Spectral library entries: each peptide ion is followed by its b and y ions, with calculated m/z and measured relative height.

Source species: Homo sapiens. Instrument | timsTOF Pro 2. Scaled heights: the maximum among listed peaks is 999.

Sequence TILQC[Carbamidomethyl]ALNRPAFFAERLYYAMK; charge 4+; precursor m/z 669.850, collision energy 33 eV
[215.1390] 999 b2+ | [278.1533] 253 y2+ | [328.2231] 184 b3+ | [472.7548] 309 y7++ | [512.2537] 162 y4+ | [535.7924] 428 b9++
[537.2761] 347 y8++ | [616.3123] 453 b5+ | [646.3288] 250 y10++ | [719.8630] 278 y11++ | [914.4764] 69 b8+ | [938.9800] 194 y15++
[944.5023] 269 y7+ | [995.5220] 150 y16++ | [1031.0405] 319 y17++ | [1083.0698] 56 b18++ | [1111.0559] 421 y18++ | [1144.5819] 250 y9+
[1175.0852] 244 y19++ | [1606.8086] 178 y13+

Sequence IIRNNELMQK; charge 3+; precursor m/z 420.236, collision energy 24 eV
[275.1714] 999 y2+ | [406.2119] 386 y3+ | [497.3194] 815 b4+ | [516.7664] 394 y8++ | [519.2960] 946 y4+ | [573.3084] 999 y9++
[611.3624] 946 b5+ | [740.4050] 902 b6+ | [762.3815] 79 y6+ | [853.4890] 535 b7+ | [876.4244] 552 y7+

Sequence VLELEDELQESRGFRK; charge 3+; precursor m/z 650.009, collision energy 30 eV
[213.1598] 159 b2+ | [342.2024] 571 b3+ | [440.2434] 294 y7++ | [450.2823] 209 y3+ | [455.2864] 154 b4+ | [504.2727] 252 y8++
[560.8147] 443 y9++ | [584.3290] 274 b5+ | [625.3360] 282 y10++ | [682.8495] 357 y11++ | [747.3708] 699 y12++ | [803.9128] 385 y13++
[828.3986] 143 b7+ | [868.4341] 999 y14++ | [901.4576] 234 b15++ | [924.9761] 594 y15++ | [1198.5837] 355 b10+ | [1364.6917] 174 y11+

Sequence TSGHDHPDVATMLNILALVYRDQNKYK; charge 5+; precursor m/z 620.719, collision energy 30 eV
[310.1761] 579 y2+ | [438.2711] 348 y3+ | [476.2540] 481 y7++ | [509.2229] 307 b10++ | [559.7467] 733 b11++ | [607.3198] 276 y9++
[625.2670] 672 b12++ | [635.2532] 136 b6+ | [663.8619] 297 y10++ | [680.3726] 525 y5+ | [681.8090] 696 b13++ | [699.3804] 999 y11++
[738.8304] 242 b14++ | [755.9225] 542 y12++ | [795.3725] 181 b15++ | [812.4645] 355 y13++ | [847.3329] 126 b8+ | [869.4860] 348 y14++
[926.0280] 474 y15++ | [946.4013] 215 b9+ | [1017.4385] 133 b10+ | [1042.0720] 242 y17++ | [1075.0410] 344 b20++ | [1118.4861] 143 b11+
[1510.8376] 150 y12+